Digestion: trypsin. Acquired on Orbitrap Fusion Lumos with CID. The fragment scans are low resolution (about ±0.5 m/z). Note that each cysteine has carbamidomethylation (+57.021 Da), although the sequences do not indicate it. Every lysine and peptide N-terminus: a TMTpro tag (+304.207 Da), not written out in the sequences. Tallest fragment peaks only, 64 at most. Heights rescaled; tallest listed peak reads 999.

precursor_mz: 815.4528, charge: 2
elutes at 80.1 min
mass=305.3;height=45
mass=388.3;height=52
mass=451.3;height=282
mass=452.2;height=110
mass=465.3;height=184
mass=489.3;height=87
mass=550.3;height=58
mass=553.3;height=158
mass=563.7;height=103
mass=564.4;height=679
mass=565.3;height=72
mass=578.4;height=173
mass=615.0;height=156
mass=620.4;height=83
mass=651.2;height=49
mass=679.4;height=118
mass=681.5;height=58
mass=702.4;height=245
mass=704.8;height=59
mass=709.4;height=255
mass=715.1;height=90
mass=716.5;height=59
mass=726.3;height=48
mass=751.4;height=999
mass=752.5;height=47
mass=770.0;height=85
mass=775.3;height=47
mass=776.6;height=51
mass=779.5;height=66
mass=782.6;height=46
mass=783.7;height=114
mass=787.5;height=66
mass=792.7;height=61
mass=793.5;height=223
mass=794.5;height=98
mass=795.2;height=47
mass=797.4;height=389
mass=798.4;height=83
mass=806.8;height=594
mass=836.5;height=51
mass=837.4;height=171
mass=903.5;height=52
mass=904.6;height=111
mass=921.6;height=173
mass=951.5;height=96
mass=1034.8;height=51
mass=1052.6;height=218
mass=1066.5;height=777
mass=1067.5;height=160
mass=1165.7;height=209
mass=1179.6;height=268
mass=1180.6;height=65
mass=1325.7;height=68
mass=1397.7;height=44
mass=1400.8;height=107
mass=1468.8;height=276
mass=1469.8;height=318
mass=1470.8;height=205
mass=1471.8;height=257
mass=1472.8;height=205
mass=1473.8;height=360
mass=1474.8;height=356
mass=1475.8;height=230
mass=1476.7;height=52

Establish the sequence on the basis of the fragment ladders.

The 2+ precursor ion, m/z 815.4528, has neutral mass 1628.891 Da.

Beginning at water plus a proton (19.018), read the y ions from the C-terminus:
y1 451.3: +432.3 = K(+304.21)
y2 564.4: +113.1 = L/I
y3 679.4: +115.0 = D
y4 793.5: +114.1 = N
y5 921.6: +128.1 = Q
y6 1052.6: +131.0 = M
y7 1165.7: +113.1 = L/I
What is left from the last y ion to MH+: 464.2 = C(+57.02) with the terminal +304.21

We read the b series from the N-terminus, starting from a proton (1.007):
b1 465.3: +464.3 = C(+57.02) with the terminal +304.21
b2 578.4: +113.1 = L/I
b3 709.4: +131.0 = M
b4 837.4: +128.0 = Q
b5 951.5: +114.1 = N
b6 1066.5: +115.0 = D
b7 1179.6: +113.1 = L/I
From the last b ion to the whole peptide (MH+, less water): 432.3 = K(+304.21)

Matched peptide: CLMQNDLK. Calculated mass: 1628.888 Da. The masses do not tell L from I, so that choice is not read from the ladders.

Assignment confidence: very high, 99%
Matched peaks:
451.3	y1
564.4	y2
679.4	y3
793.5	y4
921.6	y5
1052.6	y6
1165.7	y7
465.3	b1
578.4	b2
709.4	b3
837.4	b4
951.5	b5
1066.5	b6
1179.6	b7
775.3	y4-H2O
776.6	y4-NH3
388.3	y4-H2O²⁺
903.5	y5-H2O
904.6	y5-NH3
550.3	a2
681.5	a3
806.8	precursor-H2O²⁺
452.2	y1 isotope
565.3	y2 isotope
794.5	y4 isotope
1067.5	b6 isotope
1180.6	b7 isotope